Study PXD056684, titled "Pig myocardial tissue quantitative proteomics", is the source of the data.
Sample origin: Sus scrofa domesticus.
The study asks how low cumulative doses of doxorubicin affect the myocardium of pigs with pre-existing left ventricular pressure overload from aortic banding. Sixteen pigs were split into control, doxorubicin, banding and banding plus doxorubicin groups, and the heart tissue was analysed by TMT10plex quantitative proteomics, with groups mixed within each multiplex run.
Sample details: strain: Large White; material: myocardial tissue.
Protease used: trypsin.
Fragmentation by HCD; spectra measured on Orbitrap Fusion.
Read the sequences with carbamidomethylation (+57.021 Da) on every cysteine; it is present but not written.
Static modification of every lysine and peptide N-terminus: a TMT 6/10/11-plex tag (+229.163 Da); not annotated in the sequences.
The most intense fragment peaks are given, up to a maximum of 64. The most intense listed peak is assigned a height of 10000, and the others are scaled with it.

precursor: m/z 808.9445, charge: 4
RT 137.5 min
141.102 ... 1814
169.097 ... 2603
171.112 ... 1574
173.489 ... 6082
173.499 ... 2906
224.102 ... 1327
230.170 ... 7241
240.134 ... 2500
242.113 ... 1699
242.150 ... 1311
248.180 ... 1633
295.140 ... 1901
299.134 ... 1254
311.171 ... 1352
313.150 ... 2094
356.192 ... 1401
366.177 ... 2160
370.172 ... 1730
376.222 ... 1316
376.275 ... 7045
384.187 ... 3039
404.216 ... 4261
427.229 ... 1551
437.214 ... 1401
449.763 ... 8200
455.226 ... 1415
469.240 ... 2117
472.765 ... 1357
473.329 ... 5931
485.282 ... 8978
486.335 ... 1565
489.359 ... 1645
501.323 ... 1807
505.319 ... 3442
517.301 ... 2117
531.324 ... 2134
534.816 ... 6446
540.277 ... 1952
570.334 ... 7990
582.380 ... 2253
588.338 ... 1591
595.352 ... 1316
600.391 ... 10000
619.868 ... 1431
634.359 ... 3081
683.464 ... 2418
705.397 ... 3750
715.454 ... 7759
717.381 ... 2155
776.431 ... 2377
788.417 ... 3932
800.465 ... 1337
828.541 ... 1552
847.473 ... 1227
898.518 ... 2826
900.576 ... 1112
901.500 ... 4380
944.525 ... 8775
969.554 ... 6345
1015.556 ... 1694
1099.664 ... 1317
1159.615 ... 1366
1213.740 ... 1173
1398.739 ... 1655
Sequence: LASVPSGGAVAVAAAPGSAAPAAGSAPAAAEEK
Chance of being right: 90%
Also possible: -
PTMs: only the fixed ones
Formula: C135[13C]8H236N36[15N]2O46
Monoisotopic mass: 3231.7505 Da
Backbone bonds with an ion: 14 of 32
Annotated peaks:
224.102  int. PSG-H2O
230.170  whole tag
240.134  int. AAP
242.113  int. PSG
242.150  int. AVA
299.134  int. PSGG
311.171  int. AAAP
313.150  int. APGS
370.172  int. PSGGA
376.275  y1
384.187  int. PGSAA
455.226  int. PAAGSA
469.240  int. PSGGAV
472.765  y7(2+)
473.329  a3
501.323  b3
505.319  y2
582.380  b4-H2O
600.391  b4
634.359  y3
705.397  y4
776.431  y5
847.473  y6
898.518  b8
944.525  y7
969.554  b9
1015.556  y8
1159.615  y10
1398.739  y13